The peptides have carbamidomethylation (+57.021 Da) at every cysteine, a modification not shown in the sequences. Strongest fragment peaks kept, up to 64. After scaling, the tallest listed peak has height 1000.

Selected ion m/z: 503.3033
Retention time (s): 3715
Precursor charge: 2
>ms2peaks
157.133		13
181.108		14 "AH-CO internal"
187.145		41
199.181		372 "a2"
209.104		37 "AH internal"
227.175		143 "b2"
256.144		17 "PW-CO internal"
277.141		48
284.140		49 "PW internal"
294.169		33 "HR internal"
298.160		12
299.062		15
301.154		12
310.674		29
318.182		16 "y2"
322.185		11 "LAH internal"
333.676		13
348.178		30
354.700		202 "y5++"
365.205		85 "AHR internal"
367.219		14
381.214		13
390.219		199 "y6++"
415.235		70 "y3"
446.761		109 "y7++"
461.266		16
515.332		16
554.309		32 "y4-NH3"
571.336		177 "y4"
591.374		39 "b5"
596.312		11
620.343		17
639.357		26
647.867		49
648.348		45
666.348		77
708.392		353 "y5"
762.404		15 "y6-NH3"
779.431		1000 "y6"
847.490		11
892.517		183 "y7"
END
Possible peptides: {"LLAHRPWL": "99%"}
Formula: C49H76N14O9 | Calculated monoisotopic mass: 1004.5920 Da | Mass error: +0.1 ppm | Matched intensity: 86% | Cleavages seen: 6 of 7 | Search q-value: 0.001 | Precursor neutral mass: 1004.592 Da | Cleavage: one end was not made by the enzyme | Order not shown by the fragments: W7-L8

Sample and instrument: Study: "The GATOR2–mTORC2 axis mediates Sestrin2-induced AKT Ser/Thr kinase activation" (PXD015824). Biological source: Homo sapiens. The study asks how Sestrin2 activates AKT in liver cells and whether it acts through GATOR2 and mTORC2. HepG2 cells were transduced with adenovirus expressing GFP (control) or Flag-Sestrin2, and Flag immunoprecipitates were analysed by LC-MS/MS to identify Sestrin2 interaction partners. HepG2 lysates (CHAPS buffer) Flag-bead pull-down, on-bead reduction, alkylation, trypsin digestion, C18 desalting; nano-LC on 50 cm PepMap C18, 180 min gradient; Orbitrap Fusion, data-dependent CID MS/MS, top speed. The digesting enzyme was trypsin. Instrument used: Orbitrap Fusion. Fragmentation used: HCD.